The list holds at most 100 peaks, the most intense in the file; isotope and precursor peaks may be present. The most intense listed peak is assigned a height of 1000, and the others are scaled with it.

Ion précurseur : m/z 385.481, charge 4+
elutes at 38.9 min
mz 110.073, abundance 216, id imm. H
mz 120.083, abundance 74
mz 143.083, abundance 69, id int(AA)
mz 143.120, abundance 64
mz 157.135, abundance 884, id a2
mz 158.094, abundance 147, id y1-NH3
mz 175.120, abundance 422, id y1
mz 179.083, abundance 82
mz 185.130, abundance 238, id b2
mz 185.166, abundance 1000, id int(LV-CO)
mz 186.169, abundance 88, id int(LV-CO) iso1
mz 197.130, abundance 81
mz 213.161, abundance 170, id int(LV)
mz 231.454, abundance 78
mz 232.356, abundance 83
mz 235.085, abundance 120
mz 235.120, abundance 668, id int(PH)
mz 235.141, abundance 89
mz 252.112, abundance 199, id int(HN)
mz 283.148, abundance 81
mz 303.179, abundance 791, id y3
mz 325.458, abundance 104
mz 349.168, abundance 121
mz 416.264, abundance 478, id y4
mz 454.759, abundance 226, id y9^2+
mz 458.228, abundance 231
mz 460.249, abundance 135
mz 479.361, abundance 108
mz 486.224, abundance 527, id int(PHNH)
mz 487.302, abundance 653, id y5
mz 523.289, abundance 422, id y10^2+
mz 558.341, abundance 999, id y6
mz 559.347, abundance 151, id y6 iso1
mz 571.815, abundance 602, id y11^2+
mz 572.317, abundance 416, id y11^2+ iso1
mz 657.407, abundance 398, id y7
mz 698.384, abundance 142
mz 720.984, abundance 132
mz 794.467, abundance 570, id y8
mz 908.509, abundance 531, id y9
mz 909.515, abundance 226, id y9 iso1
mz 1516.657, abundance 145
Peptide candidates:
1) ALVLPHNHVAALGAR | very strong
PTMs: none
Chemical formula: C69H115N23O17
Theoretical neutral mass: 1537.8841 Da
Cleavages seen: 11 of 14
From protein: Podocan-like protein 1 (PODNL1, Q6PEZ8)
Position in protein: 362-376
Observed mass: 1537.895 Da
Residues the ladder does not order: A1-L2, V3-L4, G13-A14

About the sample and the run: The sample comes from Homo sapiens. Enzyme used for proteolysis: trypsin. Peptide fragmentation: HCD.